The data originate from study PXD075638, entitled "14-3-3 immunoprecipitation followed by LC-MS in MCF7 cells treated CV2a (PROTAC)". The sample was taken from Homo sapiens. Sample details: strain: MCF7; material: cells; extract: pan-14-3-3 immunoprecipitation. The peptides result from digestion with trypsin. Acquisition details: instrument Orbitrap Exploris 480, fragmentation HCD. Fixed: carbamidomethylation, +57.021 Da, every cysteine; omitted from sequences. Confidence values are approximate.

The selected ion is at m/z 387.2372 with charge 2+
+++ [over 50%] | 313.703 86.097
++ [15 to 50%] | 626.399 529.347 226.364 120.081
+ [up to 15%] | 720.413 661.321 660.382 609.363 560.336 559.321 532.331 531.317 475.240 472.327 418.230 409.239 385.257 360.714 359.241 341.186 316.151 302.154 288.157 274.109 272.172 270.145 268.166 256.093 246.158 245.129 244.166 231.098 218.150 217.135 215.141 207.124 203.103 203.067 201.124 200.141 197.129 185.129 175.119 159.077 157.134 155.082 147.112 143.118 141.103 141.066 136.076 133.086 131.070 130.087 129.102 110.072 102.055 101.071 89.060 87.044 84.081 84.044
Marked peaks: y1 +R = 175.119, y2 +A = 246.158, y3 +L = 359.241, y4 +I = 472.327, y5 +G = 529.347, y6 +P = 626.399, y6(2+) = 313.703, b2 +FP = 245.129, b3 +G = 302.154, a2 = 217.135, internal PG = 155.082, internal LA-28 = 157.134, internal LA = 185.129, internal PGI = 268.166, imm L/I = 86.097, imm F = 120.081
Candidate: FPGILAR (0.98)
Modified residues: none | Molecular formula: C37H60N10O8 | Mass error: +0.4 ppm | Share of listed intensity explained: 63% | Protein's organism: Homo sapiens | Observed mass: 772.460 Da | Residues whose order the peaks leave open: none